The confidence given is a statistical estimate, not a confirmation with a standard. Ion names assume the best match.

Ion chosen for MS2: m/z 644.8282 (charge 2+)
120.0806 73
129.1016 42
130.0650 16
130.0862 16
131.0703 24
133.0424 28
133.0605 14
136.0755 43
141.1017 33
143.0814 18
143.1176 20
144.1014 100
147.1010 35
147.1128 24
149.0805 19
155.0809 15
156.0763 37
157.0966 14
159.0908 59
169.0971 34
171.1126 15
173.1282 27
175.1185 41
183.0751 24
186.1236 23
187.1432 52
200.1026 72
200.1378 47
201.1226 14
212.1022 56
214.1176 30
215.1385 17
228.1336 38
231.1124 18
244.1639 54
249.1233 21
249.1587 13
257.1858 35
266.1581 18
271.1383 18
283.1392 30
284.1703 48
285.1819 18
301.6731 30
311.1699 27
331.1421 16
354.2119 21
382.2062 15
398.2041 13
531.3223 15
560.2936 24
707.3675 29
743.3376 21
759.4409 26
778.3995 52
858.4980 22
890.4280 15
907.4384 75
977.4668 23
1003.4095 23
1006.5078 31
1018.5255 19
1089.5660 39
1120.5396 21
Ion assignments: [(175.1185, "y1"), (560.2936, "y5"), (707.3675, "y6"), (778.3995, "y7"), (907.4384, "y8"), (1006.5078, "y9"), (1120.5396, "y10"), (169.0971, "b2"), (283.1392, "b3"), (382.2062, "b4"), (141.1017, "a2"), (354.2119, "a4"), (200.1026, "internal-GAA"), (311.1699, "internal-PNV"), (120.0806, "immonium F"), (159.0908, "immonium W")]
Interpretation: APNVEAFGAAWR, near certain, 99%
Modifications: none | Formula: C59H85N17O16 | Share of listed intensity explained: 33% | Backbone bonds with an ion: 7 of 11 | Observed mass: 1287.642 Da | Peptide ends: one end was not made by the enzyme

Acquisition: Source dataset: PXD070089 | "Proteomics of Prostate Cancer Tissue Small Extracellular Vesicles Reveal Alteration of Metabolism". Material from Mus musculus was analysed. Recorded for this sample: material: prostate tissue small extracellular vesicles; extract: ultracentrifugation with iodixanol density cushion. Cleavage enzyme: trypsin. Fragmentation: HCD; instrument: Q Exactive HF.